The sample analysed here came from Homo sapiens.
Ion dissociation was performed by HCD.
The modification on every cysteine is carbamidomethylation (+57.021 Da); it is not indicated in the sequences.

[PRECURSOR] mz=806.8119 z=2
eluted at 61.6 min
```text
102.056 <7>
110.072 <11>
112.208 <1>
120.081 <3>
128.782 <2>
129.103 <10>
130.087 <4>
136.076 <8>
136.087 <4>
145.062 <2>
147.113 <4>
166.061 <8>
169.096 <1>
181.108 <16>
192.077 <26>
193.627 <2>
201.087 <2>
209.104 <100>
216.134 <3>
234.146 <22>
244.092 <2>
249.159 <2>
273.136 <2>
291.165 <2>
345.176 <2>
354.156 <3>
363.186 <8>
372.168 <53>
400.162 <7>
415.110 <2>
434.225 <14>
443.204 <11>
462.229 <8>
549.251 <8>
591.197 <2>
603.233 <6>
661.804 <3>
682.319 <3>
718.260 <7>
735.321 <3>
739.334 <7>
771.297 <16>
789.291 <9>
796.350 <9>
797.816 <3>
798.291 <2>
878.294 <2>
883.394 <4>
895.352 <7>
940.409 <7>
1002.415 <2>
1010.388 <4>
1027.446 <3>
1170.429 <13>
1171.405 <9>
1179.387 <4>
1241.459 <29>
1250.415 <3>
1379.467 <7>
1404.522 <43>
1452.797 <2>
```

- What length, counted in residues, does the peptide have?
  It contains 13 residues.

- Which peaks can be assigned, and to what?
  102.06 Imm-E, 110.07 Imm-H, 129.10 y1-H2O, 130.09 y1-NH3, 136.08 Imm-Y, 147.11 y1, 181.11 a2, 201.09 int(AE), 209.10 b2, 216.13 y2-H2O, 234.15 y2, 345.18 y3-H2O, 354.16 b3-H2O, 363.19 y3, 372.17 b3, 434.23 y4, 443.20 b4, 549.25 y5, 603.23 b5, 718.26 b6, 735.32 y6, 771.30 y12(2+), 797.82 prec-H2O(2+), 798.29 prec-NH3(2+), 878.29 b7, 895.35 y7, 1010.39 y8, 1170.43 y9, 1179.39 b9, 1241.46 y10, 1379.47 b11, 1404.52 y11

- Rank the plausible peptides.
  AHYACDCWDAESK
Assignment confidence: near certain

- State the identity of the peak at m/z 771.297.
  m/z 771.297 is y12(2+): the last 12 residues (HYACDCWDAESK), charge 2+.

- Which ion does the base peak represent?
  At m/z 209.104: b2, corresponding to the first 2 residues (AH), charge 1+.